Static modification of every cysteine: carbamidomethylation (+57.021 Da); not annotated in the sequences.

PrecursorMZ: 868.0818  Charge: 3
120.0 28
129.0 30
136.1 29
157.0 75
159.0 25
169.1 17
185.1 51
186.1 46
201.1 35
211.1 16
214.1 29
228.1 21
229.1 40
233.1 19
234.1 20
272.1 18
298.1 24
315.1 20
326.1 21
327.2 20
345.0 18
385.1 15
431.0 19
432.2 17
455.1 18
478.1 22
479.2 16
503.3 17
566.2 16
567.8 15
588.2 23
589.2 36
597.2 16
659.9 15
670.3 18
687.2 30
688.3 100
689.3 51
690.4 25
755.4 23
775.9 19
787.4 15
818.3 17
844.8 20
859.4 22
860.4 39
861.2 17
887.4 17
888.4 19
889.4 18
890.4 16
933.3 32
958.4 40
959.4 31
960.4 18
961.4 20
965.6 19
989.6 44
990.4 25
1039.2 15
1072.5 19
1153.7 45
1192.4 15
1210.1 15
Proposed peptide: AIINNVLFCHQEDSSWPLDESK (probable, 90%)
Calculated mass: 2601.2170 Da
Explained intensity: 36%
Bond coverage: 10 of 21
Measured neutral mass: 2601.224 Da
Residues whose order the peaks leave open: A1-I2, C9-S14, S15-W16, P17-L18, D19-E20, S21-K22
Assigned peaks: y2 = 234.1 | y4 = 478.1 | y6 = 688.3 | y8 = 961.4 | y14(2+) = 859.4 | y15(2+) = 933.3 | y16(2+) = 989.6 | y17(2+) = 1039.2 | b2 = 185.1 | b3 = 298.1 | y1-H2O = 129.0 | y6-H2O = 670.3 | a2 = 157.0 | y3-H2O or y6(2+) = 345.0 | immonium F = 120.0 | immonium W = 159.0 | y6 13C = 689.3

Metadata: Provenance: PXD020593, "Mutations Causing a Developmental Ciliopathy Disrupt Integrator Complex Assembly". Organisms in this study: Drosophila melanogaster and Homo sapiens. Experimental condition: strain: S2. The proteins underwent trypsin digestion. Instrument used: Orbitrap Fusion. Fragment tolerance: 0.5 m/z.